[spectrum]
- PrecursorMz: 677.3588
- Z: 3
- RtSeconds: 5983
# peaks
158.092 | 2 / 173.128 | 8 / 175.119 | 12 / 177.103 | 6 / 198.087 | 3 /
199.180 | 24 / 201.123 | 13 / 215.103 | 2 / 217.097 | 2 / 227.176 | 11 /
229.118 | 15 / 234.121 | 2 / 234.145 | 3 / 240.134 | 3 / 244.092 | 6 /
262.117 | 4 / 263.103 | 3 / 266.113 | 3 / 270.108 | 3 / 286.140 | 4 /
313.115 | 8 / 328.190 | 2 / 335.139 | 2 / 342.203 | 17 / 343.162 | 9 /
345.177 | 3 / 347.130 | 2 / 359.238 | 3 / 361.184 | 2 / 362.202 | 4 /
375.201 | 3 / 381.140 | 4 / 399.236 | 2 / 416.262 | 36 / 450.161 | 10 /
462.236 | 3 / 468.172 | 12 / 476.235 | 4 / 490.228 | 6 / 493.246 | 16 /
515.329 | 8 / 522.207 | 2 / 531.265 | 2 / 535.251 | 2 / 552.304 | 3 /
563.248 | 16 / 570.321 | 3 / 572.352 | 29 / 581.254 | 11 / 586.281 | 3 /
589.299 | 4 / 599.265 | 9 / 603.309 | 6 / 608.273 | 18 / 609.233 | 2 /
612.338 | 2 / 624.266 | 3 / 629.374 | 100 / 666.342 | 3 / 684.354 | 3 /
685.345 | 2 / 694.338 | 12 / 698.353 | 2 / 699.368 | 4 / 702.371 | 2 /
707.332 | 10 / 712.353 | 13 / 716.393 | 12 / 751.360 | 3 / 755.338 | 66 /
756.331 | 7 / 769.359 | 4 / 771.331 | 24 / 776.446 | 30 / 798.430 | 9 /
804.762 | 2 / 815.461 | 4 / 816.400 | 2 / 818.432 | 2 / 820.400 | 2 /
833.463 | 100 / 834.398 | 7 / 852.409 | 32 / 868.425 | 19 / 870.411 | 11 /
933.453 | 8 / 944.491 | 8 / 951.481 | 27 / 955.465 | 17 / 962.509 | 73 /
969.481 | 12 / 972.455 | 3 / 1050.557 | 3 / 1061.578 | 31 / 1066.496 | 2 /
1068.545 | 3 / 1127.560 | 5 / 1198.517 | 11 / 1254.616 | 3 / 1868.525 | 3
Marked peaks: 175.119 is y1 +R; 359.238 is y3 +AL; 416.262 is y4 +G; 515.329 is y5 +V; 572.352 is y6 +G; 629.374 is y7 +G; 776.446 is y8 +F; 833.463 is y9 +G; 962.509 is y10 +E; 1061.578 is y11 +V; 716.393 is y15^2+; 599.265 is b6; 712.353 is b7 +I; 769.359 is b8 +G; 870.411 is b9 +T; 969.481 is b10 +V; 1068.545 is b11 +V; 1254.616 is b13 +EG; 158.092 is y1-NH3; 399.236 is y4-NH3; 612.338 is y7-NH3; 944.491 is y10-H2O; 266.113 is b3-H2O; 381.140 is b4-H2O; 468.172 is b5-H2O; 581.254 is b6-H2O; 694.338 is b7-H2O; 751.360 is b8-H2O; 852.409 is b9-H2O; 951.481 is b10-H2O; 1050.557 is b11-H2O; 684.354 is a7; 173.128 is internal-SL-CO; 201.123 is internal-SL; 229.118 is internal-VE; 262.117 is internal-GFG; 270.108 is internal-GPD; 286.140 is internal-VEG; 361.184 is internal-FGGV
Best hit: EGPDSLIGTVVEGFGGVGALR
P(correct): 99%
Cleavages seen: 14 of 20
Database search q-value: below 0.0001
Source protein: chitinase (SMACR_06074, A0A8S8ZG41)
Observed mass: 2029.055 Da
Residues whose order the peaks leave open: E1-L6, A19-L20
Probable second peptide in the scan: LLDLNFVDQSIFDM(ox)QSK/3 at m/z 677.00, with 227.176 is b2; 234.145 is y2; 342.203 is b3; 362.202 is y3; 624.266 is y5; 771.331 is y6; 815.461 is b7

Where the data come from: Source organism: Sordaria macrospora. The sample: strain: R19027 (wild type); genotype: wild type; genome: PRJNA391581; material: mycelium; time: 7 days; medium: BMM liquid medium; method: trypsin digestion, pH 8. Proteins were proteolysed with trypsin.